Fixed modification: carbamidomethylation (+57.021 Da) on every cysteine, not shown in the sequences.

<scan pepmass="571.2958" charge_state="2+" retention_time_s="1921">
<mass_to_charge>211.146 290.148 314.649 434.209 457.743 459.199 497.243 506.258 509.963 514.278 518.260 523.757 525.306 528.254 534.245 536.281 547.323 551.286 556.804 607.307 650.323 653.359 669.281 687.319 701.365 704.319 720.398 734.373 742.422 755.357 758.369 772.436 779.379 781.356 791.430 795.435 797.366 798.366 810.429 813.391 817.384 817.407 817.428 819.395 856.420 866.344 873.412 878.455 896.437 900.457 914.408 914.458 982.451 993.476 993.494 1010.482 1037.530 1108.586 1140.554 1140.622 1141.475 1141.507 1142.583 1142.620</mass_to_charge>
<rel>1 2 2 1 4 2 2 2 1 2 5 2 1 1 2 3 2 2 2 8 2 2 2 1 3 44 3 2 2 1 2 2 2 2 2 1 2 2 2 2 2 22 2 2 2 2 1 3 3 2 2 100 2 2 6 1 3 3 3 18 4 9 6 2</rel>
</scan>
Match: NIPLGEVEDR
Confidence: 99%
Molecular formula: C48H80N14O18; Precursor mass error: -0.4 ppm; Intensity explained: 56%; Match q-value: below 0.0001
Explained peaks: internal-IP 211.146, y2 290.148, y9++ 514.278, y4 518.260, b6-NH3 607.307, y6 704.319, y7 817.407, y8 914.458

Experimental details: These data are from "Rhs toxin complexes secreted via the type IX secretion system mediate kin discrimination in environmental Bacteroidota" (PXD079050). Sampled organism(s): Chryseobacterium nematophagum. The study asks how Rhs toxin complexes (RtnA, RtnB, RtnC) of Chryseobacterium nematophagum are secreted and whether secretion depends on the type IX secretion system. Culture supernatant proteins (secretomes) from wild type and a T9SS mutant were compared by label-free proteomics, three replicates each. Sample conditions: material: culture supernatant (secreted proteins); time: overnight culture; extract: TCA precipitation. Digestion protease: trypsin. Data acquired on timsTOF HT.